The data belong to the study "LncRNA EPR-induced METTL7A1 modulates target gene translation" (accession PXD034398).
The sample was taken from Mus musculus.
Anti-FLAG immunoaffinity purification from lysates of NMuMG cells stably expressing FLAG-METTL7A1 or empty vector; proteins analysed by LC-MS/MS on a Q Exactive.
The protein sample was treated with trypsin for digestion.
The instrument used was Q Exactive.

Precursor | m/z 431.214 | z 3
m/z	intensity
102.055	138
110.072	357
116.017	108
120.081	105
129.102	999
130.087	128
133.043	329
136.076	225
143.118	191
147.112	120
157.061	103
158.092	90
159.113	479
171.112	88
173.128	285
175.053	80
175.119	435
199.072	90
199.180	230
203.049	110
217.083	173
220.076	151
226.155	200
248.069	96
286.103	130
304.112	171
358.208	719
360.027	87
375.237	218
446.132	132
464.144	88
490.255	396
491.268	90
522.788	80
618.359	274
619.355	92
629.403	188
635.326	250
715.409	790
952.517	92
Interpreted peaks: 175.119 -> y(1)+, 375.237 -> y(3)+, 618.359 -> y(5)+, 715.409 -> y(6)+, 358.208 -> y(6)++, 522.788 -> y(9)++, 248.069 -> b(2)+, 464.144 -> b(4)+, 158.092 -> y(1)-NH3+, 446.132 -> b(4)-H2O+, 133.043 -> a(1)+, 220.076 -> a(2)+, 199.072 -> internal SE-H2O, 217.083 -> internal SE, 226.155 -> internal PK, 286.103 -> internal SES-H2O, 304.112 -> internal SES, 102.055 -> imm E
Best hit: C(+57.02)SESIPKDSLR [0.99]
Calculated mass: 1290.6238 Da | Species: Mus musculus | Precursor neutral mass: 1290.620 Da | Order not shown by the fragments: C1-S2, E3-S4, K7-D8, S9-L10